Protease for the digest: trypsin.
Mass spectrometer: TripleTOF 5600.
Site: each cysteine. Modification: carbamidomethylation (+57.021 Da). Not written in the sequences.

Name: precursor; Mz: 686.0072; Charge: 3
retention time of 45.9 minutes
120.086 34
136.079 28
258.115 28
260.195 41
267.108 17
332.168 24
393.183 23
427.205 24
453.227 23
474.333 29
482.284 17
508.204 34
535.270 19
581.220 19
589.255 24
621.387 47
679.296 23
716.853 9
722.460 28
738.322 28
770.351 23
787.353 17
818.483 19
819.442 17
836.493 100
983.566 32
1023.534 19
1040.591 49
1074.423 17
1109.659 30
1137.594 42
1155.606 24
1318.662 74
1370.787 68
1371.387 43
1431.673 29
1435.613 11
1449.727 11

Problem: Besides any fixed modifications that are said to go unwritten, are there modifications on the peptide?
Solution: The answer is no.

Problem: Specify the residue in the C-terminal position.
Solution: Lysine [K].

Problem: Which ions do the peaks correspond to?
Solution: 260.195 (y2 +LK), 474.333 (y4 +TI), 621.387 (y5 +F), 722.460 (y6 +T), 836.493 (y7 +N), 983.566 (y8 +F), 1040.591 (y9 +G), 1155.606 (y10 +D), 1318.662 (y11 +Y), 1449.727 (y12 +M), 258.115 (b3 +AGE), 508.204 (b5 +YS), 738.322 (b7 +VM), 1435.613 (b13), 818.483 (y7-18), 1023.534 (y9-17), 1137.594 (y10-18), 1431.673 (y12-18), 716.853 (y12-17^2), 589.255 (b6-18), 136.079 (Y immonium)

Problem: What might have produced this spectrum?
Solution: AGEYSVMYDGFNTFTILK
Match confidence: 90%